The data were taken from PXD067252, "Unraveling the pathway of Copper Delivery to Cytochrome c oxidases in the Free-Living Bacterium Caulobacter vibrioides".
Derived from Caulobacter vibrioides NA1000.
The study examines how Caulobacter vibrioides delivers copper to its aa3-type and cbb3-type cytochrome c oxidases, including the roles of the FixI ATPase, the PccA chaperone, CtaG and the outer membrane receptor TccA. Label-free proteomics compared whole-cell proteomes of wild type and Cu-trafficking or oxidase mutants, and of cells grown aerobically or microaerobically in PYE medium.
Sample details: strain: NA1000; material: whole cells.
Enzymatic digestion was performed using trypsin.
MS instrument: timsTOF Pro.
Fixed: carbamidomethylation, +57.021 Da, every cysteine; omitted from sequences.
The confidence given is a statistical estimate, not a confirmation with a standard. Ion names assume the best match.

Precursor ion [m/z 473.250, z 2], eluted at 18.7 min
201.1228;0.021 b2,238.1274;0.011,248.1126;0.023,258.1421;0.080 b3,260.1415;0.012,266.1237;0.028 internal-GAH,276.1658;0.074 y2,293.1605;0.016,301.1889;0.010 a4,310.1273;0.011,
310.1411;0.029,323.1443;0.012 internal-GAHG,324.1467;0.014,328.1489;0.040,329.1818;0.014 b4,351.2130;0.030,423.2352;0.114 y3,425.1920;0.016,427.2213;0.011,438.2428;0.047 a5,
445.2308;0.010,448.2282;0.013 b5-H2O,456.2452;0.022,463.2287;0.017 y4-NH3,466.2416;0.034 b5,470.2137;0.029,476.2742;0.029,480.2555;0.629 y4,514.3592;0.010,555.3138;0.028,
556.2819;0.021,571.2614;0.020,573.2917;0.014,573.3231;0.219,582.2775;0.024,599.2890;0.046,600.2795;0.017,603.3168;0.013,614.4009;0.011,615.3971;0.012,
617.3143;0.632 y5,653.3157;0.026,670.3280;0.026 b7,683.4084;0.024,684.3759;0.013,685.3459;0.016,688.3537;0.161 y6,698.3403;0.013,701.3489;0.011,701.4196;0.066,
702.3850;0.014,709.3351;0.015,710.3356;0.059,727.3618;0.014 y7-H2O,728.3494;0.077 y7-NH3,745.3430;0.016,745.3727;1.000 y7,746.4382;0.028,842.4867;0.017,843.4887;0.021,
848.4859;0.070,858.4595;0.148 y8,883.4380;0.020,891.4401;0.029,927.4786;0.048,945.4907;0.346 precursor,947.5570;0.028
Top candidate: SLGAHGFTR
Estimated confidence: confident
Alternatives: none
Molecular formula: C41H64N14O12
Explained intensity: 73%
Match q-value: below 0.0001
Protein's organism: Caulobacter vibrioides
Observed mass: 944.485 Da